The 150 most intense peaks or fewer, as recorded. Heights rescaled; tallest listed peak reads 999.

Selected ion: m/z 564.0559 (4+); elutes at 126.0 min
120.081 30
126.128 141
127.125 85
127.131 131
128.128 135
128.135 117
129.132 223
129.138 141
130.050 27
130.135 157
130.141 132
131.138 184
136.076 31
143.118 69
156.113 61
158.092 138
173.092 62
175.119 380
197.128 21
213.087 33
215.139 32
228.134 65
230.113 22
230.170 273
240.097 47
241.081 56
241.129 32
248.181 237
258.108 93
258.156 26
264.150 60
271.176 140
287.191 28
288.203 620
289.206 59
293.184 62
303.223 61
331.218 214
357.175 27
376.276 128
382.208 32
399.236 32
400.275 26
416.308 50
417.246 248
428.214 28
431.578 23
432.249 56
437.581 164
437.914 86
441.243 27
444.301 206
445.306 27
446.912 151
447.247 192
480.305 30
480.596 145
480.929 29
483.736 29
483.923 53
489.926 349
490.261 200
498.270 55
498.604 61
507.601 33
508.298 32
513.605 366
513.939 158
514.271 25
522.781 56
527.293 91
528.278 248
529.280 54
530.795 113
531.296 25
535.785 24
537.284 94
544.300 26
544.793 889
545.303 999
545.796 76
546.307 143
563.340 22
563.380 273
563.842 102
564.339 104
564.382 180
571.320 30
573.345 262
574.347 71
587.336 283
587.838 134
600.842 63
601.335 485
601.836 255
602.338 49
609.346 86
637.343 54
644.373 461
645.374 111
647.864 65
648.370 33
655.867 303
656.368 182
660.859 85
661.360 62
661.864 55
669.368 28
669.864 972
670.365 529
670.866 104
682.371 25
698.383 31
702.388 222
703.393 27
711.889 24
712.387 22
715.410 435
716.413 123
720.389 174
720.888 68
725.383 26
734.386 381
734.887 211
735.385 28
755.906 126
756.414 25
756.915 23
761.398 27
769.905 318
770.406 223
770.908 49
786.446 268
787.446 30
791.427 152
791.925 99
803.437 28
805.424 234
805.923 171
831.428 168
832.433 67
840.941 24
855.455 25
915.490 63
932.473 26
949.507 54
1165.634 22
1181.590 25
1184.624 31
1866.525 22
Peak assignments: reporter 126.128, reporter 127.125, reporter 127.131, reporter 128.128, reporter 128.135, reporter 129.132, reporter 129.138, reporter 130.135, reporter 130.141, reporter 131.138, y1-NH3 158.092, y1 175.119, internal VQ 228.134, internal QE-CO 230.113, tag ion 230.170, internal QE-H2O 240.097, internal QE 258.108, internal TR 258.156, y4-H2O++ 264.150, y2-NH3 271.176, y2 288.203, y2 isotope 289.206, a1 303.223, b1 331.218, internal VQE 357.175, y3-H2O 399.236, a2 416.308, y3 417.246, internal AVQE 428.214, b2 444.301, b2 isotope 445.306, b9+++ 446.912, b9+++ isotope 447.247, b10+++ 489.926, b10+++ isotope 490.261, internal TRIH 508.298, b11+++ 513.605, b11+++ isotope 513.939, b11+++ 2nd isotope 514.271, y4-H2O 527.293, y4-NH3 528.278, y4-NH3 isotope 529.280, b7-H2O++ 535.785, b12+++ 537.284, b7++ 544.793, y4 545.303, y4 isotope 546.307, b3 573.345, b3 isotope 574.347, b8++ 601.335, b8++ isotope 601.836, b8++ 2nd isotope 602.338, y5 644.373, y5 isotope 645.374, b9-H2O++ 660.859, b9-H2O++ isotope 661.360, b9-H2O++ 2nd isotope 661.864, b9++ 669.864, b9++ isotope 670.365, b9++ 2nd isotope 670.866, y6-NH3 698.383, b4 702.388, b4 isotope 703.393, y12++ 711.889, y12++ isotope 712.387, y6 715.410, y6 isotope 716.413, b10-H2O++ 725.383, b10++ 734.386, b10++ isotope 734.887, b10++ 2nd isotope 735.385, b11-NH3++ 761.398, b11++ 769.905, b11++ isotope 770.406, b11++ 2nd isotope 770.908, y7 786.446, y7 isotope 787.446, a5 803.437, b12++ 805.424, b12++ isotope 805.923, b5 831.428, b5 isotope 832.433, y14++ 840.941, y8 915.490, b6 932.473, y10 1165.634
First choice: (tmt)-TLEEETRIHEAAVQELR
Probability correct: 0.99
Other possibilities: none close
Modified residues: a TMT 6/10/11-plex tag on the N-terminus; Molecular formula: C93[13C]4H162N27[15N]O33; Monoisotopic mass: 2252.1964 Da; Share of listed intensity explained: 76%; Cleavages seen: 16 of 16; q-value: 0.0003

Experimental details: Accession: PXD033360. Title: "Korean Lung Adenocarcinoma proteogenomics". Sample origin: Homo sapiens. The sample: material: lung tissue; clinical group: never-smoker lung adenocarcinoma without EGFR or ALK alteration; extract: tryptic peptides, high-pH reversed-phase fraction, global proteome; fraction: 12. The sample was digested using trypsin. The instrument in this experiment was Q Exactive; ions were fragmented by HCD.